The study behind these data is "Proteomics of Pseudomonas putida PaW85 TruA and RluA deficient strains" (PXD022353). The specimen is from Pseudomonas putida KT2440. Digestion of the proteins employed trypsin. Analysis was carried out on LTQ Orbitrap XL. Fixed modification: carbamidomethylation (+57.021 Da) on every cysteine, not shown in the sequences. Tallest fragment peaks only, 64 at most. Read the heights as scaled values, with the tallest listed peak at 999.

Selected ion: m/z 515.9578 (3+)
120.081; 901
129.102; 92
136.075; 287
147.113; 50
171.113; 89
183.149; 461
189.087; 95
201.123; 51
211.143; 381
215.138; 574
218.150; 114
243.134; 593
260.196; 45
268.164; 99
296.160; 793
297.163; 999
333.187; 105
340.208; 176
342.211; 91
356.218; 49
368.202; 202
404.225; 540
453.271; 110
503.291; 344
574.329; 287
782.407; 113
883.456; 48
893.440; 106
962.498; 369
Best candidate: LELPLPTYEMVLK, probability 99%
Modifications: none | Formula: C73H120N14O20S | Mass error: -0.5 ppm | Matched intensity: 29% | From protein: Glycine--tRNA ligase alpha subunit (glyQ, Q88RR8) | Species: Pseudomonas putida | Precursor neutral mass: 1544.852 Da | Stretches of unproven order: L1-E2, L5-P6, Y8-V11
Assigned peaks:
129.102,y1-H2O
136.075,immonium Y
147.113,y1
215.138,a2
243.134,b2
260.196,y2
356.218,b3
453.271,b4
782.407,y6
883.456,y7
962.498,y8-H2O